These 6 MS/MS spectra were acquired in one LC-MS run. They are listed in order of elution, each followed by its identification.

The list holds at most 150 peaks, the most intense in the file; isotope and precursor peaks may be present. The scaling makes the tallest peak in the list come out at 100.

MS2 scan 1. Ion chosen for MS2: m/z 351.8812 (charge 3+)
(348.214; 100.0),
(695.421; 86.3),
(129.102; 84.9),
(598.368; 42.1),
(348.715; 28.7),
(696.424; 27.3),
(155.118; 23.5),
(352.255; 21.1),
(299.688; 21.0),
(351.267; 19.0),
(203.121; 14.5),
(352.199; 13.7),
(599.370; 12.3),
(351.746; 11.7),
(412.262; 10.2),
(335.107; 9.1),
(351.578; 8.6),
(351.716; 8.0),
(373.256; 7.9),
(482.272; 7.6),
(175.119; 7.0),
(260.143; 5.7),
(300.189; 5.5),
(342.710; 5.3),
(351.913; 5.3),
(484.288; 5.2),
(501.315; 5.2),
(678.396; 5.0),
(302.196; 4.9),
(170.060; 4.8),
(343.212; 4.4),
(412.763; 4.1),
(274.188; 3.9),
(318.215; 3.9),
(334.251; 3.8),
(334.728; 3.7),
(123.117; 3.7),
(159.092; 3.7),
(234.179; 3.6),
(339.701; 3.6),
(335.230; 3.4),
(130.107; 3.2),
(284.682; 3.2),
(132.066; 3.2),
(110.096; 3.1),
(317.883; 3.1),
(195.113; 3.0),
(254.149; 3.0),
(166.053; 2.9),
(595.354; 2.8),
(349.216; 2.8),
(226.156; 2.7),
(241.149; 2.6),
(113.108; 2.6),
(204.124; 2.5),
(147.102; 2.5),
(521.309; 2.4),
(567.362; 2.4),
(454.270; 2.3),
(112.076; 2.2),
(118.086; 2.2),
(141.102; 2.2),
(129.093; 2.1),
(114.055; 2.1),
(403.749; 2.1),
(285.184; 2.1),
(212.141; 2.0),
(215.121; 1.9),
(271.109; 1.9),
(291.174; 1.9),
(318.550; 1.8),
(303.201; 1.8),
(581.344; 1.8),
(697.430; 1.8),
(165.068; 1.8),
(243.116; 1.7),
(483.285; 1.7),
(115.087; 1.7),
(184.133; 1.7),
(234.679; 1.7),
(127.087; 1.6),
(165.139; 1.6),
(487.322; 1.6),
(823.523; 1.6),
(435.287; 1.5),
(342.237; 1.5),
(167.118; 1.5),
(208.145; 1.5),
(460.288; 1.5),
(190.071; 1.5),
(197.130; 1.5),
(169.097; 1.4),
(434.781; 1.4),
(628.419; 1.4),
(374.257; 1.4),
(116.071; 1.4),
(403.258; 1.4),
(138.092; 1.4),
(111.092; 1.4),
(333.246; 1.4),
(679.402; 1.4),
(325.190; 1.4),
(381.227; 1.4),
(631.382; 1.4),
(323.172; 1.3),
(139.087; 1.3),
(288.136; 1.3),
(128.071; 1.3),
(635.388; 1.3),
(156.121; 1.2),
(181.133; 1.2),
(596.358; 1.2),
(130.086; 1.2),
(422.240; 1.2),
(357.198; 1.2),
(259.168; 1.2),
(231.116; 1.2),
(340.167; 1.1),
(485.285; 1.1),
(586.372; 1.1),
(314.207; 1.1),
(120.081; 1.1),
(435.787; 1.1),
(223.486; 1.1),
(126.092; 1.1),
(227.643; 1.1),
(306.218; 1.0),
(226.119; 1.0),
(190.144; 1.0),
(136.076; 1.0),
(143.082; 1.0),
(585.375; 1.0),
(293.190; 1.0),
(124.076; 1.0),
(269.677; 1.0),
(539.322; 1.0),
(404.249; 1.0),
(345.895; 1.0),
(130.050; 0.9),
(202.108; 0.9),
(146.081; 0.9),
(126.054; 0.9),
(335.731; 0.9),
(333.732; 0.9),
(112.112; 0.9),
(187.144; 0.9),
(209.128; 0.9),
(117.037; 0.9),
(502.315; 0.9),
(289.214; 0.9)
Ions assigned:
* 175.119 = y1 +R
* 274.188 = y2 +V
* 373.256 = y3 +V
* 501.315 = y4 +Q
* 598.368 = y5 +P
* 299.688 = y5 2+
* 695.421 = y6 +P
* 348.214 = y6 2+
* 823.523 = y7 +K
* 412.262 = y7 2+
* 231.116 = b2 +VM
* 484.288 = y4-NH3
* 581.344 = y5-NH3
* 291.174 = y5-NH3 2+
* 678.396 = y6-NH3
* 339.701 = y6-NH3 2+
* 403.749 = y7-NH3 2+
* 203.121 = a2
* 167.118 = int PP-CO
* 195.113 = int PP
* 226.119 = int PQ
* 226.156 = int KP
* 260.143 = int MK
* 323.172 = int PPQ
* 325.190 = int PQV
* 357.198 = int MKP
* 422.240 = int PPQV
* 521.309 = int PPQVV
* 204.124 = a2 isotope
* 300.189 = y5 2+ isotope
* 348.715 = y6 2+ isotope
* 349.216 = y6 2+ 2nd isotope
* 374.257 = y3 isotope
* 404.249 = y7-NH3 2+ isotope
* 412.763 = y7 2+ isotope
* 502.315 = y4 isotope
* 599.370 = y5 isotope
* 679.402 = y6-NH3 isotope
* 696.424 = y6 isotope
* 697.430 = y6 2nd isotope
Proposed peptide: VMKPPQVVR, 0.99

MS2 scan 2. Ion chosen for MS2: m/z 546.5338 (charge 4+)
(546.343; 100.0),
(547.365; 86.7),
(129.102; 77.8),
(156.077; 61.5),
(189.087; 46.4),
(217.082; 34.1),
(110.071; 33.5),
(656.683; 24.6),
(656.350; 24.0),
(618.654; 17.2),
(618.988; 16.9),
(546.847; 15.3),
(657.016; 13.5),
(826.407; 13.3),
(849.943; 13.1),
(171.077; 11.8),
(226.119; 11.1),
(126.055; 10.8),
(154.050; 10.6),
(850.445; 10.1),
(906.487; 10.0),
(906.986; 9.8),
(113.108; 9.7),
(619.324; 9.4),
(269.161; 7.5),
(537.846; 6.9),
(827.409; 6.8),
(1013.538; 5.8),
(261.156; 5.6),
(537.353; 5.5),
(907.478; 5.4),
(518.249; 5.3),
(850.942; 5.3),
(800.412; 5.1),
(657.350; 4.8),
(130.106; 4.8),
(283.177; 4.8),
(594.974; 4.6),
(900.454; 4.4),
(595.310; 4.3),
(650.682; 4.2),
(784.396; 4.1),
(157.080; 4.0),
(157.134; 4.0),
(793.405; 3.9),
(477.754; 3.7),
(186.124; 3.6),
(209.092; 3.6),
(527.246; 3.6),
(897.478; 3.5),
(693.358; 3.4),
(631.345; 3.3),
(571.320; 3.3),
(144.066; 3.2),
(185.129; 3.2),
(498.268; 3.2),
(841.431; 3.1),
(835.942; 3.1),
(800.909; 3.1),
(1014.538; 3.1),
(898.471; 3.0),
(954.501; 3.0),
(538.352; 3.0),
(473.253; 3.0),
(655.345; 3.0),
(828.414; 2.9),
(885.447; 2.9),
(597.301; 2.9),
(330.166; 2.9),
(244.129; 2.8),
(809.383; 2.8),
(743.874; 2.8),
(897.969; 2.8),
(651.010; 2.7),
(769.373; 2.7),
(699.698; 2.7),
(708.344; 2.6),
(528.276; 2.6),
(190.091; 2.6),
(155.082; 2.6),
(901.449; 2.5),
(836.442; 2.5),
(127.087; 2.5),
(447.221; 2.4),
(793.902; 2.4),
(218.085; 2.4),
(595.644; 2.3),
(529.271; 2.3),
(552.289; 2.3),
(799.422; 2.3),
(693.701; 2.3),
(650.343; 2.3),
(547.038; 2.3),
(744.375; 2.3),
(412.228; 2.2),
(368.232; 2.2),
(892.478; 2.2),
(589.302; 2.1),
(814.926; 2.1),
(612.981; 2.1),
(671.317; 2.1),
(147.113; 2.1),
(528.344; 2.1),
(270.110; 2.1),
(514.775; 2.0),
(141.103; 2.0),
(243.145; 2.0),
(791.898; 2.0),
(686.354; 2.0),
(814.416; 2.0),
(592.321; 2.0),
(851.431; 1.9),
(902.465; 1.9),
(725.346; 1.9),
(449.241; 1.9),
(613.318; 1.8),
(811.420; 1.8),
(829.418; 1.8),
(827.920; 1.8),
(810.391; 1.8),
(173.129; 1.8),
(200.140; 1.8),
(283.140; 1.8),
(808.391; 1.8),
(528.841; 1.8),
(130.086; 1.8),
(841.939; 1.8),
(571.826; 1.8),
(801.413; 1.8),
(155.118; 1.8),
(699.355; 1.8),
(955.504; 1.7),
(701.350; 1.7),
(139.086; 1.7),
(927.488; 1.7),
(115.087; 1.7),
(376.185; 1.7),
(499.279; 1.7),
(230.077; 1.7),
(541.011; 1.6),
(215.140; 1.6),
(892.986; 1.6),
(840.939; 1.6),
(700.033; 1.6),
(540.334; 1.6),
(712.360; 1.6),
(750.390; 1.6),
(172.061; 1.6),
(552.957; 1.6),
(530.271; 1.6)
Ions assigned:
* 156.077 = y1 +H
* 269.161 = y2 +L
* 368.232 = y3 +V
* 597.301 = y5 +ND
* 826.407 = y7 +TQ
* 954.501 = y8 +K
* 477.754 = y8 2+
* 592.321 = y10 2+ +TK
* 552.289 = y14 3+
* 594.974 = y15 3+ +Q
* 618.654 = y16 3+ +A
* 656.350 = y17 3+ +L
* 217.082 = b2 +SE
* 330.166 = b3 +L
* 808.391 = y7-H2O
* 809.383 = y7-NH3
* 189.087 = a2
* 157.134 = int LA-CO
* 185.129 = int LA
* 230.077 = int ND
* 110.071 = imm. H
* 157.080 = y1 isotope
* 190.091 = a2 isotope
* 218.085 = b2 isotope
* 595.310 = y15 3+ isotope
* 595.644 = y15 3+ 2nd isotope
* 618.988 = y16 3+ isotope
* 619.324 = y16 3+ 2nd isotope
* 656.683 = y17 3+ isotope
* 657.016 = y17 3+ 2nd isotope
* 657.350 = y17 3+ 3rd isotope
* 810.391 = y7-NH3 isotope
* 827.409 = y7 isotope
* 828.414 = y7 2nd isotope
* 829.418 = y7 3rd isotope
* 955.504 = y8 isotope
Proposed peptide: SELAQARDETKKTQNDVLH, 0.99

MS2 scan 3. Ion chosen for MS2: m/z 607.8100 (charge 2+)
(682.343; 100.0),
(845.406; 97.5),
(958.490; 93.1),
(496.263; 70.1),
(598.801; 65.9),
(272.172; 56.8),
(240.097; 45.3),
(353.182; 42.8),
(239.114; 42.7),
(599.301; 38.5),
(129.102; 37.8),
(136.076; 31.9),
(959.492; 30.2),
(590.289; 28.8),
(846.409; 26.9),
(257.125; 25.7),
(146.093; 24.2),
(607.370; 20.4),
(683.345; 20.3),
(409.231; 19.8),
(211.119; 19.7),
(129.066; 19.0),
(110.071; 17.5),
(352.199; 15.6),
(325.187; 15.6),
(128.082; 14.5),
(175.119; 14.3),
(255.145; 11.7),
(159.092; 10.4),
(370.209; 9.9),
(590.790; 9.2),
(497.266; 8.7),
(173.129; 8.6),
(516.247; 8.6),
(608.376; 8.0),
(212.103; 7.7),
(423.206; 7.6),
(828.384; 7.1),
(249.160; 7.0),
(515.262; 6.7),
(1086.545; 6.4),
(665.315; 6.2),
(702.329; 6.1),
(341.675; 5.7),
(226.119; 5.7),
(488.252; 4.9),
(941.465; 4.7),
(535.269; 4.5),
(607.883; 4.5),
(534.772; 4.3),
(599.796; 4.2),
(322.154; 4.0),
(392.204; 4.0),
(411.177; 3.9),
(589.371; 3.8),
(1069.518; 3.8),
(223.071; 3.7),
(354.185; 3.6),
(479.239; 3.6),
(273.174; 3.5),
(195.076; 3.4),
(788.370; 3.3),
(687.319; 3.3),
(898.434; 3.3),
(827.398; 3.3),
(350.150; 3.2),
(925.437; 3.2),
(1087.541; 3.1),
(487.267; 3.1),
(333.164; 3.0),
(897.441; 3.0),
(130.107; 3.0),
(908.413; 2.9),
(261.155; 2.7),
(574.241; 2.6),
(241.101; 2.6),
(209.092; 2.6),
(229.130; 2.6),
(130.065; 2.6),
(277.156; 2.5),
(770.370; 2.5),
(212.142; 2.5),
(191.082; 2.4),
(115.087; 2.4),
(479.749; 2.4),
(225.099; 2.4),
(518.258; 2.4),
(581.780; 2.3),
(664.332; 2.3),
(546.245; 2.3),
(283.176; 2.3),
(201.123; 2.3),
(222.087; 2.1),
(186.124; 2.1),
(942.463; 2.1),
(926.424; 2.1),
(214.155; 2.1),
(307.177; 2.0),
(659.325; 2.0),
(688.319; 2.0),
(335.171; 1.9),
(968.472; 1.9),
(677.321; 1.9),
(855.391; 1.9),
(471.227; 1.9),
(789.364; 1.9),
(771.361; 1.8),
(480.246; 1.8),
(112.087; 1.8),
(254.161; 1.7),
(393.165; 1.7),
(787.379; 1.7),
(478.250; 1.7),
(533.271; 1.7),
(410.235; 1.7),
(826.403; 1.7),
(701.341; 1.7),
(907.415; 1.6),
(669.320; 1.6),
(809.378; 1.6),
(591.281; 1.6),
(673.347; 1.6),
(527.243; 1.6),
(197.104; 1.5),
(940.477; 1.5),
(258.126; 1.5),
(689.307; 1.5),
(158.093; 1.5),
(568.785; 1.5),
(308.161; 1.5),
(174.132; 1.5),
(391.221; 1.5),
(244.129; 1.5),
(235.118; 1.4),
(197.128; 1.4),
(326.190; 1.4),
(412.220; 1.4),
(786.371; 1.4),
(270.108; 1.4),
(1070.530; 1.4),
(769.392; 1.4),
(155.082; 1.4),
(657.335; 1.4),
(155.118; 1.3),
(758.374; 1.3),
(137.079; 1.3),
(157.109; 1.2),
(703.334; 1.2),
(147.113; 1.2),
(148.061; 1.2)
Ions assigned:
* 175.119 = y1 +R
* 272.172 = y2 +P
* 409.231 = y3 +H
* 496.263 = y4 +S
* 682.343 = y5 +W
* 341.675 = y5 2+
* 845.406 = y6 +Y
* 423.206 = y6 2+
* 958.490 = y7 +L
* 479.749 = y7 2+
* 1086.545 = y8 +Q
* 257.125 = b2 +QQ
* 370.209 = b3 +L
* 533.271 = b4 +Y
* 157.109 = y1-H2O
* 158.093 = y1-NH3
* 254.161 = y2-H2O
* 255.145 = y2-NH3
* 391.221 = y3-H2O
* 392.204 = y3-NH3
* 478.250 = y4-H2O
* 479.239 = y4-NH3
* 664.332 = y5-H2O
* 665.315 = y5-NH3
* 333.164 = y5-NH3 2+
* 827.398 = y6-H2O
* 828.384 = y6-NH3
* 940.477 = y7-H2O
* 941.465 = y7-NH3
* 1069.518 = y8-NH3
* 534.772 = y8-H2O 2+
* 535.269 = y8-NH3 2+
* 239.114 = b2-H2O
* 240.097 = b2-NH3
* 352.199 = b3-H2O
* 353.182 = b3-NH3
* 515.262 = b4-H2O
* 516.247 = b4-NH3
* 701.341 = b5-H2O
* 702.329 = b5-NH3
* 788.370 = b6-H2O
* 925.437 = b7-H2O
* 926.424 = b7-NH3
* 229.130 = a2
* 598.801 = precursor-H2O 2+
* 197.104 = int SH-CO
* 225.099 = int SH
* 235.118 = int HP
* 249.160 = int LY-CO
* 277.156 = int LY
* 322.154 = int YW-CO
* 350.150 = int YW
* 393.165 = int WSH-H2O
* 411.177 = int WSH
* 574.241 = int YWSH
* 110.071 = imm. H
* 112.087 = imm. R-NH3
* 136.076 = imm. Y
* 159.092 = imm. W
* 137.079 = imm. Y isotope
* 241.101 = b2-NH3 isotope
* 258.126 = b2 isotope
* 273.174 = y2 isotope
* 354.185 = b3-NH3 isotope
* 410.235 = y3 isotope
* 480.246 = y4-NH3 isotope
* 497.266 = y4 isotope
* 599.301 = precursor-H2O 2+ isotope
* 683.345 = y5 isotope
* 703.334 = b5-NH3 isotope
* 846.409 = y6 isotope
* 942.463 = y7-NH3 isotope
* 959.492 = y7 isotope
* 1070.530 = y8-NH3 isotope
* 1087.541 = y8 isotope
Proposed peptide: QQLYWSHPR, 0.99

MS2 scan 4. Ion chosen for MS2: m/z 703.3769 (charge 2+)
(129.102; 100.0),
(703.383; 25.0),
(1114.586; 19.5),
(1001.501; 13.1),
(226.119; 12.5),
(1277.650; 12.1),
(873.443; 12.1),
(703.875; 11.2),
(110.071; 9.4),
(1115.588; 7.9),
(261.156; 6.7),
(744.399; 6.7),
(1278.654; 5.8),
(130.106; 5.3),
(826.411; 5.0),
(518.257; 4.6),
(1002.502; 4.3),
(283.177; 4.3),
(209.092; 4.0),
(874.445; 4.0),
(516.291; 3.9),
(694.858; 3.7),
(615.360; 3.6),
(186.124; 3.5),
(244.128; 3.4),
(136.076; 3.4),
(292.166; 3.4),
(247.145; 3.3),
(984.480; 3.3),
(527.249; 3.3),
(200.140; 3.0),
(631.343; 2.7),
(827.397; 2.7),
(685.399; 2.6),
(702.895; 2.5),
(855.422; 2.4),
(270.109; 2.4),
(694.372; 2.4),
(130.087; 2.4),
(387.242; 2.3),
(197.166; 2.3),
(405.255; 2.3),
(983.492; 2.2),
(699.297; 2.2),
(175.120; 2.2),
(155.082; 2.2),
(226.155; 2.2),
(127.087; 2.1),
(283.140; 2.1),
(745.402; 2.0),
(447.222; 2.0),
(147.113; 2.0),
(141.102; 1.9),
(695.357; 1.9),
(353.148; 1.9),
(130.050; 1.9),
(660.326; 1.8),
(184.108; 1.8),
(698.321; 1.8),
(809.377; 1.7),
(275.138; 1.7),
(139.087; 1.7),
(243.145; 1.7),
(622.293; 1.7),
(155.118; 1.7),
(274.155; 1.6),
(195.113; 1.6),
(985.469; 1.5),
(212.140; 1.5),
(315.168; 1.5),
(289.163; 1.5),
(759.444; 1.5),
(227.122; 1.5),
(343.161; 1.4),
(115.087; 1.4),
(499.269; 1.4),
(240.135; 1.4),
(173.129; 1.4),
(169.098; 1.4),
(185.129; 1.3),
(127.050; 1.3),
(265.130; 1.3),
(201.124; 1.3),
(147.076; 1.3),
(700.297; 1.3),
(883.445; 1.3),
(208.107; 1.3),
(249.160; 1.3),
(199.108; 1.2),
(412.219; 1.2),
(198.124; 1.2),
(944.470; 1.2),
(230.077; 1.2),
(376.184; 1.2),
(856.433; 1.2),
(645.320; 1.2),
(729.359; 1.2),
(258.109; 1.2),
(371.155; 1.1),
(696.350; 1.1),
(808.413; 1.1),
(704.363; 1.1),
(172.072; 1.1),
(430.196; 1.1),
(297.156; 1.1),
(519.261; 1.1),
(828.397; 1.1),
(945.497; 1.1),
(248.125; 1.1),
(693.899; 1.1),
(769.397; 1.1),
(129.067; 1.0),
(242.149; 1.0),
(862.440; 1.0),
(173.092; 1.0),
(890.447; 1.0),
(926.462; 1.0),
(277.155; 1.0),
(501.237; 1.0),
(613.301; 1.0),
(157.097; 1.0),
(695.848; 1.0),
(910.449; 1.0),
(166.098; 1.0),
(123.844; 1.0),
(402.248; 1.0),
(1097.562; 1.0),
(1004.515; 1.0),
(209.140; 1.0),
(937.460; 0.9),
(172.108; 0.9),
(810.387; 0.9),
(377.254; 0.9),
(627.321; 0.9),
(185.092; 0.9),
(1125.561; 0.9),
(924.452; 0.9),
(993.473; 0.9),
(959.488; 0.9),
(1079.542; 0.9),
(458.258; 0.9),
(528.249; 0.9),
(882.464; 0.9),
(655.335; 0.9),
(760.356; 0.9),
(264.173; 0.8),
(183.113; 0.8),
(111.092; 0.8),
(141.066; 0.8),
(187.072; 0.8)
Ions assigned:
* 175.120 = y1 +R
* 289.163 = y2 +N
* 402.248 = y3 +I
* 516.291 = y4 +N
* 615.360 = y5 +V
* 744.399 = y6 +E
* 873.443 = y7 +E
* 1001.501 = y8 +Q
* 1114.586 = y9 +L
* 1277.650 = y10 +Y
* 292.166 = b2 +KY
* 1004.515 = b8
* 983.492 = y8-H2O
* 984.480 = y8-NH3
* 1097.562 = y9-NH3
* 274.155 = b2-H2O
* 275.138 = b2-NH3
* 387.242 = b3-H2O
* 645.320 = b5-NH3
* 264.173 = a2
* 377.254 = a3
* 694.372 = precursor-H2O 2+
* 694.858 = precursor-NH3 2+
* 343.161 = int EVN
* 136.076 = imm. Y
* 695.357 = precursor-NH3 2+ isotope
* 745.402 = y6 isotope
* 874.445 = y7 isotope
* 1002.502 = y8 isotope
* 1115.588 = y9 isotope
* 1278.654 = y10 isotope
Proposed peptide: KYLQEEVNINR, 0.99

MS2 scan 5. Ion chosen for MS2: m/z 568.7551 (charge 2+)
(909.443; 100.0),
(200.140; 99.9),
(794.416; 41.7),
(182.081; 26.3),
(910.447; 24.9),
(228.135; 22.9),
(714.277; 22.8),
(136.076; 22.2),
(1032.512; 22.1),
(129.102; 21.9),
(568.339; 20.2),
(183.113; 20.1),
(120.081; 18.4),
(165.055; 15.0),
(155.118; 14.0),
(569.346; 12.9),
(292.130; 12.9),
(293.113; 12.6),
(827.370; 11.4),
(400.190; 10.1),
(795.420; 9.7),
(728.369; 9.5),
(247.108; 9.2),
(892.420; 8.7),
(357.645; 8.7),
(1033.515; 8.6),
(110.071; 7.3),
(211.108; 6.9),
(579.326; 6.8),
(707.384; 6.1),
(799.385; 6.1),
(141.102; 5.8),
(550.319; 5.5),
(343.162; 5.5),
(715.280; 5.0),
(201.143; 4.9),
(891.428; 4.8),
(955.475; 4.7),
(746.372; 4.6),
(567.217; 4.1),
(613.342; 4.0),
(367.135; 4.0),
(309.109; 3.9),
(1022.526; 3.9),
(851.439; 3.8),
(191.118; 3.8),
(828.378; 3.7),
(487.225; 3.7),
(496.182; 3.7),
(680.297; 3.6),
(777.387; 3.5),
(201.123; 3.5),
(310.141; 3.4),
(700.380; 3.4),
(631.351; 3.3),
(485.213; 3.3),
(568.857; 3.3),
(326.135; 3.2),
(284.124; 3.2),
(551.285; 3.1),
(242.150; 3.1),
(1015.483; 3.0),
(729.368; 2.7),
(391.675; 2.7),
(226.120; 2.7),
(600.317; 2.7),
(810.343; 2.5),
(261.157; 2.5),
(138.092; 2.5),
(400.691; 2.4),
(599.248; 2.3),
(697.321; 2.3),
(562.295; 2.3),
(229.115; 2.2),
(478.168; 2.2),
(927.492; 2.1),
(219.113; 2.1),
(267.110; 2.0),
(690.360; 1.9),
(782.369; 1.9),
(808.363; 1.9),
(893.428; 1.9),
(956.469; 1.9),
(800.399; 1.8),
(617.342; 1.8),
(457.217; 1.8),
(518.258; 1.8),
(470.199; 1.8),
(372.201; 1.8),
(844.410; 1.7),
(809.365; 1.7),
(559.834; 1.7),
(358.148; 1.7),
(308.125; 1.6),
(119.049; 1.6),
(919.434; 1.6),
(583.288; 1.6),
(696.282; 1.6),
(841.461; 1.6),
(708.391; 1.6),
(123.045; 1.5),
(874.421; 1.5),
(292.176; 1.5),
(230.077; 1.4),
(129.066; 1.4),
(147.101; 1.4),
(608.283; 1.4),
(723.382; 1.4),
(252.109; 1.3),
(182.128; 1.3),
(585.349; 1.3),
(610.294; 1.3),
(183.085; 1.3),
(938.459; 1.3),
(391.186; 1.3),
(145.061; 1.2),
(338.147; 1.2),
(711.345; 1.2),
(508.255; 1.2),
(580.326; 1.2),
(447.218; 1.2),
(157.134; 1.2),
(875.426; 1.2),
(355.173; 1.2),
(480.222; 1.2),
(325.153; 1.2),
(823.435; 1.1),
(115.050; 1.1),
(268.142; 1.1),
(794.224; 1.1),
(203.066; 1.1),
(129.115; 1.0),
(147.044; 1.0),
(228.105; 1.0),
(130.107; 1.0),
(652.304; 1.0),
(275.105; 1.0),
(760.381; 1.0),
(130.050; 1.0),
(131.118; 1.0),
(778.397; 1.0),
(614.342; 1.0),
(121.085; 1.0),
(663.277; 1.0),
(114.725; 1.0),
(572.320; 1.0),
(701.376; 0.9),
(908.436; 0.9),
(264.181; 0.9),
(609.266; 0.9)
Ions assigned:
* 182.081 = y1 +Y
* 310.141 = y2 +Q
* 219.113 = b2 +FA
* 485.213 = b4 +EH
* 599.248 = b5 +N
* 714.277 = b6 +D
* 357.645 = b6 2+
* 827.370 = b7 +L
* 292.130 = y2-H2O
* 293.113 = y2-NH3
* 696.282 = b6-H2O
* 810.343 = b7-NH3
* 191.118 = a2
* 457.217 = a4
* 110.071 = imm. H
* 120.081 = imm. F
* 136.076 = imm. Y
* 121.085 = imm. F isotope
* 183.085 = y1 isotope
* 358.148 = b6 2+ isotope
* 715.280 = b6 isotope
* 828.378 = b7 isotope
Proposed peptide: FAEHNDLQY, 0.99
Apparently also in the isolation window: NLDSQRLQY [z=2] - b2 228.135, b3 343.162, y4 579.326, y5 707.384, y6 794.416, y7 909.443, y8 1022.526

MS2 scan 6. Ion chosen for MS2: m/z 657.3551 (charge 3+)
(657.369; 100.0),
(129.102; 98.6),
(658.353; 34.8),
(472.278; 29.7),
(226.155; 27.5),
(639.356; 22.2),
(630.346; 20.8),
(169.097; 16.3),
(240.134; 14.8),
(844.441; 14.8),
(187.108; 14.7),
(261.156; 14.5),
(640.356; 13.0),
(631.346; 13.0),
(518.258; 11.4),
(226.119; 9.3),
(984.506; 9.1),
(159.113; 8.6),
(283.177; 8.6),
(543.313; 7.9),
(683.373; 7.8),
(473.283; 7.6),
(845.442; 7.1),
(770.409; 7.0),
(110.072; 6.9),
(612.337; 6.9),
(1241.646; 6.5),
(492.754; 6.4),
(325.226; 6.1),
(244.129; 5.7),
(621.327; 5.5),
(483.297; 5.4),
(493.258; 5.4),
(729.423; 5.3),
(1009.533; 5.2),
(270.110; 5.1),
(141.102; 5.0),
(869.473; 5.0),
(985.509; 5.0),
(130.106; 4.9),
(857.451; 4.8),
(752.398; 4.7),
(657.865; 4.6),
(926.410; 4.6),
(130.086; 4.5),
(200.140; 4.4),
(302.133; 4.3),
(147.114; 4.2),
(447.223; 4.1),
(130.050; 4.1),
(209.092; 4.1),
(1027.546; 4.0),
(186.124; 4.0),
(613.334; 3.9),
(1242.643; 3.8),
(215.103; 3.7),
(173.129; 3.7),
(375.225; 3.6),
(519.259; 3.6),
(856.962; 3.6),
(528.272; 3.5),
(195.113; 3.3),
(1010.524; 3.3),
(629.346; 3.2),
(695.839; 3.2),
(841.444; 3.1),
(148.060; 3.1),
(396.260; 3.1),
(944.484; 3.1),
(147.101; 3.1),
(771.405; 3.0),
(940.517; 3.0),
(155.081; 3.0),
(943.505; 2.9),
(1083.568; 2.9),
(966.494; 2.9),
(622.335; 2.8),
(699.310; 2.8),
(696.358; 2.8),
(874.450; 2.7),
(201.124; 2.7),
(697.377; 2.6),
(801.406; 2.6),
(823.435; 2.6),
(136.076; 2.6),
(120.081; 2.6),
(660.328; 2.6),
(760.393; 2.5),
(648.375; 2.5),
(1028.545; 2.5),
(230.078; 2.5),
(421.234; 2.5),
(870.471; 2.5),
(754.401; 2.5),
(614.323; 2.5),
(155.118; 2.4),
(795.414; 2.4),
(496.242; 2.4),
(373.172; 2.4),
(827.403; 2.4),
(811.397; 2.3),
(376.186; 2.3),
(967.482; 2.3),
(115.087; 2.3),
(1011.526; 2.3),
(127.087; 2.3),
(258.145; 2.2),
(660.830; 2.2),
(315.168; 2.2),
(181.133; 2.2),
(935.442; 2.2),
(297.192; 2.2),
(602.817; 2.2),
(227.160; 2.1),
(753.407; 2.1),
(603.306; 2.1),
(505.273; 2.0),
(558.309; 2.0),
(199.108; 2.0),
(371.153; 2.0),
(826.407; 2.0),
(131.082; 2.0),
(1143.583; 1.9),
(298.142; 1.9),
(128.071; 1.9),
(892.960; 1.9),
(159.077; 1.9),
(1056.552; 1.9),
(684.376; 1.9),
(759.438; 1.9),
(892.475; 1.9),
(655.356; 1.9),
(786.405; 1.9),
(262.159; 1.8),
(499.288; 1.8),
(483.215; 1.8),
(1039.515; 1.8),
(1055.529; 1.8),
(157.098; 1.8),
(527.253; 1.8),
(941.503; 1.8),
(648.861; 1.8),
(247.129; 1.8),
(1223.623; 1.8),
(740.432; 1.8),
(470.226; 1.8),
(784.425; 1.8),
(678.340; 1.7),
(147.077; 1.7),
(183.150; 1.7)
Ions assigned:
* 148.060 = y1 +E
* 247.129 = y2 +V
* 375.225 = y3 +K
* 472.278 = y4 +P
* 543.313 = y5 +A
* 630.346 = y6 +S
* 729.423 = y7 +V
* 844.441 = y8 +D
* 943.505 = y9 +V
* 856.962 = y17 2+
* 892.475 = y18 2+ +A
* 187.108 = b2 +VS
* 258.145 = b3 +A
* 740.432 = b8
* 869.473 = b9 +E
* 940.517 = b10 +A
* 1027.546 = b11 +S
* 1241.646 = b13 +VD
* 621.327 = b13 2+
* 130.050 = y1-H2O
* 612.337 = y6-H2O
* 1083.568 = y11-H2O
* 169.097 = b2-H2O
* 240.134 = b3-H2O
* 1009.533 = b11-H2O
* 1010.524 = b11-NH3
* 505.273 = b11-H2O 2+
* 1223.623 = b13-H2O
* 159.113 = a2
* 226.119 = int APG
* 283.177 = int PGK
* 297.192 = int APK
* 302.133 = int SVD
* 325.226 = int PKV
* 373.172 = int ASVD
* 396.260 = int APKV
* 483.297 = int PGKSI
* 473.283 = y4 isotope
* 631.346 = y6 isotope
* 845.442 = y8 isotope
* 870.471 = b9 isotope
* 1011.526 = b11-NH3 isotope
* 1028.545 = b11 isotope
* 1242.643 = b13 isotope
Proposed peptide: VSAPGKSIEASVDVSAPKVE, 0.99

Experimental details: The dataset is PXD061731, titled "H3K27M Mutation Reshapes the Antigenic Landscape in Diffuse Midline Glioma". Sample species: Homo sapiens. The study asks how the H3K27M histone mutation shapes HLA class I peptide presentation in paediatric diffuse midline glioma. Patient-derived H3K27M-mutant cell lines and isogenic lines with the mutant allele knocked out were profiled by immunopeptidomics, basal and after IFN-gamma stimulation. This subset holds the untreated BT245 parental and knockout samples, each as two acetonitrile fraction pools. Experimental condition: strain: BT245; material: cells; genotype: H3K27M knockout (mutant H3F3A allele disrupted); health: diffuse midline glioma, H3K27-altered; treatment: untreated; medium: tumour stem medium; extract: HLA class I immunoprecipitation (W6/32). The workflow contained no protease digestion step. The instrument in this experiment was Orbitrap Exploris 480; ions were fragmented by HCD.